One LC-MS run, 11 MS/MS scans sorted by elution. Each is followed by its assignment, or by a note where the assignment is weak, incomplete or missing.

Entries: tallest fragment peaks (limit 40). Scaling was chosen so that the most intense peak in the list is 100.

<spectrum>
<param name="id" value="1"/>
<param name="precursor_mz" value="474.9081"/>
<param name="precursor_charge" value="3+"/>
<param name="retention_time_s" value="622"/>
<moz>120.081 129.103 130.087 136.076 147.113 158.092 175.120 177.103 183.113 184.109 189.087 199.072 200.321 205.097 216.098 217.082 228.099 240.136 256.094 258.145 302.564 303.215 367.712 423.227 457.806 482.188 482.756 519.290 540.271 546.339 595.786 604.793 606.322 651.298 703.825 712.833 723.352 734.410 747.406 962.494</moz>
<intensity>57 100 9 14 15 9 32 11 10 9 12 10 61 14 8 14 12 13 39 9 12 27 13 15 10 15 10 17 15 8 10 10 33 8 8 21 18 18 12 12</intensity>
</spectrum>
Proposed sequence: FGANASQNSGSVKR
P(correct): 90%
Molecular formula: C58H95N21O21
Backbone bonds with an ion: 6 of 13
Order not shown by the fragments: F1-G2, A3-A5, S6-Q7, N8-S9, G10-V12
Ions assigned: 120.081: imm. F | 158.092: y1-NH3+ | 175.120: y1+ | 177.103: a2+ | 205.097: b2+ | 303.215: y2+ | 546.339: y5+ | 747.406: y7+ | 962.494: y9+

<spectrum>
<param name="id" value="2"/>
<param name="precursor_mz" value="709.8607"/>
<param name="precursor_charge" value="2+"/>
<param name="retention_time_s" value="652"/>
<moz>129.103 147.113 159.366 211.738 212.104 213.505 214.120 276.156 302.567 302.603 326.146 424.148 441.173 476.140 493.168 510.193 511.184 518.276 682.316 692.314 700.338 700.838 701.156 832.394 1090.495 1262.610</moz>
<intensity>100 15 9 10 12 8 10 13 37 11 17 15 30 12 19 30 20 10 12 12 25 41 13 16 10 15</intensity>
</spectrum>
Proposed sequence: no confident match

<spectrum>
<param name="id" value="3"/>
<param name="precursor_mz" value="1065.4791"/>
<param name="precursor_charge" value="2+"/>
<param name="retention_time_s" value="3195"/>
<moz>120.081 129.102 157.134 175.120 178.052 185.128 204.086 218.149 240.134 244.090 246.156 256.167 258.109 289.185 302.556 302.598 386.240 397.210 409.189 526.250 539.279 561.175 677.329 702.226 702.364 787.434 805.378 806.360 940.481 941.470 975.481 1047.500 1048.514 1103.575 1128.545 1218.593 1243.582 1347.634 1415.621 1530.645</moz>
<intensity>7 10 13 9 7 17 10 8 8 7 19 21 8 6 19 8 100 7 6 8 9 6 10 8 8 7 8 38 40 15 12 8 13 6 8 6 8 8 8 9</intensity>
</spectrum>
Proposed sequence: AIAADGTDGDDSTPDENVPAAK
P(correct): 90%
Molecular formula: C86H136N24O39
Backbone bonds with an ion: 10 of 21
Order not shown by the fragments: A1-I2, A4-T7, G9-D10, S12-T13, P14-V18, A21-K22
Ions assigned: 129.102: y1-H2O+ | 157.134: a2+ | 185.128: b2+ | 218.149: y2+ | 240.134: int PAA | 256.167: b3+ | 258.109: int AAD | 289.185: y3+ | 386.240: y4+ | 940.481: y9+ | 1128.545: y11+ | 1243.582: y12+ | 1415.621: y14+ | 1530.645: y15+

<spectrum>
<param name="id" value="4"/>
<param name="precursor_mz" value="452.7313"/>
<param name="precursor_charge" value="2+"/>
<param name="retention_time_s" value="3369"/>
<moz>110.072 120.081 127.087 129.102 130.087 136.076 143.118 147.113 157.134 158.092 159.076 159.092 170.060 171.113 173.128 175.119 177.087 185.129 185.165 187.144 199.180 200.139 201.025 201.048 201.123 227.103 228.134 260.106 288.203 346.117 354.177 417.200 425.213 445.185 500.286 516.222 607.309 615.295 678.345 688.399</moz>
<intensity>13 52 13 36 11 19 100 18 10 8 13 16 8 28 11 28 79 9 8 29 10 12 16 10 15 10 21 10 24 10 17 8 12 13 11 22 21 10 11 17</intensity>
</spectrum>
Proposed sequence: AVGGAC[+57.0215]VLSA
P(correct): 75%
Ions assigned: 143.118: a2+ | 159.076: y2-H2O+ | 171.113: b2+ | 177.087: y2+ | 200.139: a3+ | 228.134: b3+ | 346.117: int GGAC[+57.0215] | 516.222: b6+ | 615.295: b7+

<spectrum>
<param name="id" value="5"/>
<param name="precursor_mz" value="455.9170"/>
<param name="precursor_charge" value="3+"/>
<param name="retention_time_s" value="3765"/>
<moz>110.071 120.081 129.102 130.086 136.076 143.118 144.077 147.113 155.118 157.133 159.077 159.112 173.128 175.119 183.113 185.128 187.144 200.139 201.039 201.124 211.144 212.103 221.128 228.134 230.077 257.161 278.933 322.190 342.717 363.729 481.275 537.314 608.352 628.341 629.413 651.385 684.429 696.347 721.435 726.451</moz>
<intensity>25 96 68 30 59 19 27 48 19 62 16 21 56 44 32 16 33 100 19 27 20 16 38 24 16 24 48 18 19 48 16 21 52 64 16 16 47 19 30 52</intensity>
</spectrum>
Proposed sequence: VSLDTEIAAYRK
P(correct): 90%
Molecular formula: C60H100N16O20
Backbone bonds with an ion: 4 of 11
Order not shown by the fragments: V1-E6, A9-R11
Ions assigned: 129.102: y1-H2O+ | 130.086: y1-NH3+ | 136.076: imm. Y | 147.113: y1+ | 159.112: a2+ | 537.314: y4+ | 608.352: y5+ | 721.435: y6+

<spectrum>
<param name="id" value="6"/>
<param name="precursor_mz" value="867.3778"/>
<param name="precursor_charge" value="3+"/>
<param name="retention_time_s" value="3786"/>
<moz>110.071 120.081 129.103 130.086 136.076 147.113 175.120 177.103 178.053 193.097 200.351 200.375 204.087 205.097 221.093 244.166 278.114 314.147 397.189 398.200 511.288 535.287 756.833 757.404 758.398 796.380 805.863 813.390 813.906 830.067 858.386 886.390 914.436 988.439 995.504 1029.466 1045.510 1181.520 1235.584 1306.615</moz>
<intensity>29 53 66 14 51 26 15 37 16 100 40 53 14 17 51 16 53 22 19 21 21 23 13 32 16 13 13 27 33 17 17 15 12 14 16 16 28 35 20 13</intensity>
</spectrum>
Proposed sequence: unidentified

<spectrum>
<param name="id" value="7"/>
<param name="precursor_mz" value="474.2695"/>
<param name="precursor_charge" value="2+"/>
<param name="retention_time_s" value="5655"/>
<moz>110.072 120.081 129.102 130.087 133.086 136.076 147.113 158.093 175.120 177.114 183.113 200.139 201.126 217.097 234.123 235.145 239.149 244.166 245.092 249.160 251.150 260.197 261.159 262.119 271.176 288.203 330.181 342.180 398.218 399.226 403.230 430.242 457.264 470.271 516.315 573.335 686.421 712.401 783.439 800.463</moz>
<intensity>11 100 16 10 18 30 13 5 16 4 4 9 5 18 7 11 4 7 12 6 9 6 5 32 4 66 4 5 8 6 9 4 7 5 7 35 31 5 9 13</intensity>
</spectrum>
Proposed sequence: NFLPTSLR
P(correct): 60%
Ions assigned: 120.081: imm. F | 158.093: y1-NH3+ | 175.120: y1+ | 234.123: a2+ | 245.092: b2-NH3+ | 261.159: int FL | 262.119: b2+ | 271.176: y2-NH3+ | 288.203: y2+ | 399.226: int LPTS | 573.335: y5+ | 686.421: y6+

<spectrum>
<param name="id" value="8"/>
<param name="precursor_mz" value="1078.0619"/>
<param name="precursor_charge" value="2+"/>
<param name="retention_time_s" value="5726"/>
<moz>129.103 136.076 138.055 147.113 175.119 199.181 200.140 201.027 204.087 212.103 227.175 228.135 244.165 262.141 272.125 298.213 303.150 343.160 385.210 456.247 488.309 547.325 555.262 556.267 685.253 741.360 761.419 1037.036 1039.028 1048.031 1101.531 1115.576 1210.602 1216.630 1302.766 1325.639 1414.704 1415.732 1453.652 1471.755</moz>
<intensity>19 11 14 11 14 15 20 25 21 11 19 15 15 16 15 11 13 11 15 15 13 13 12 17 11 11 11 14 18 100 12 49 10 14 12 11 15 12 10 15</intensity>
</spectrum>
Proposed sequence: no peptide assigned

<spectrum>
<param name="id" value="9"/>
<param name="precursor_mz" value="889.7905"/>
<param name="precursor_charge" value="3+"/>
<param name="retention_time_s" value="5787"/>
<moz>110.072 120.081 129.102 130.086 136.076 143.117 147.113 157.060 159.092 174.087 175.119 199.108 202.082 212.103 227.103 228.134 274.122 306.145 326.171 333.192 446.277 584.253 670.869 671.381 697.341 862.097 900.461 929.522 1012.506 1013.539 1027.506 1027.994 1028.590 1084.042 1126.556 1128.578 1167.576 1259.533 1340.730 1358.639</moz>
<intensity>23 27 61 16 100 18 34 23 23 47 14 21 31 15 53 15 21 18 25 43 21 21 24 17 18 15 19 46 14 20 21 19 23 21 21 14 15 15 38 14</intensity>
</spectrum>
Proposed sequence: no peptide assigned

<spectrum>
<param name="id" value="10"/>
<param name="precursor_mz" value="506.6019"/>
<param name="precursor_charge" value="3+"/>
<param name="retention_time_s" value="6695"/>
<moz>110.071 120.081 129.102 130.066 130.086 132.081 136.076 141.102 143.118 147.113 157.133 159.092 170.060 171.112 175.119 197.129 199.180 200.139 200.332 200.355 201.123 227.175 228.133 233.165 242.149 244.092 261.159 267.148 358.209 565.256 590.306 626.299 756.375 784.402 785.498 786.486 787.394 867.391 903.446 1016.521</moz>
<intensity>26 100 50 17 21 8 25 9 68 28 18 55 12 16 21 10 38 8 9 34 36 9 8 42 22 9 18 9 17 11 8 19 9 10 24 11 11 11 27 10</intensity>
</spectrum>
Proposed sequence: GLWFDAHFGNLLK
P(correct): 40%
Ions assigned: 110.071: imm. H | 120.081: imm. F | 129.102: y1-H2O+ | 130.086: y1-NH3+ | 143.118: a2+ | 147.113: y1+ | 159.092: imm. W | 171.112: b2+

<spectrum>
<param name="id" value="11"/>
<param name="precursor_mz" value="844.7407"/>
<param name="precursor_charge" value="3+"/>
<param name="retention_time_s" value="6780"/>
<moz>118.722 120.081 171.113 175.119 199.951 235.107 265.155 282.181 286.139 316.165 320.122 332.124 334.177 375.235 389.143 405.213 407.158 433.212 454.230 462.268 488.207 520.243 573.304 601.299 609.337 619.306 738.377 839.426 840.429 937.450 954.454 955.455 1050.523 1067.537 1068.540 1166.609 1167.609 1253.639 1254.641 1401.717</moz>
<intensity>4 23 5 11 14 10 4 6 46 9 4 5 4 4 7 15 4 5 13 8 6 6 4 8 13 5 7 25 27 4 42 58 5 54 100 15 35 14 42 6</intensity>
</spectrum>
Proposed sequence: not identified
Several fragments fit a peptide of similar m/z: LGDFSVIDTEFSSIR [z=2] - 171.113: b2+ | 175.119: y1+ | 286.139: b3+ | 375.235: y3+ | 433.212: b4+ | 462.268: y4+ | 520.243: b5+ | 609.337: y5+ | 619.306: b6+ | 738.377: y6+ | 839.426: y7+ | 954.454: y8+ | 1067.537: y9+ | 1166.609: y10+ | 1253.639: y11+

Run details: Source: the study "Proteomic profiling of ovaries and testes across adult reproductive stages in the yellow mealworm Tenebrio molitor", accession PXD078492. Material from Tenebrio molitor was analysed. Conditions of this sample: material: ovary; time: 1 days post-eclosion. Proteins were proteolysed with trypsin. Instrument used: Q Exactive HF. Fragmentation used: HCD.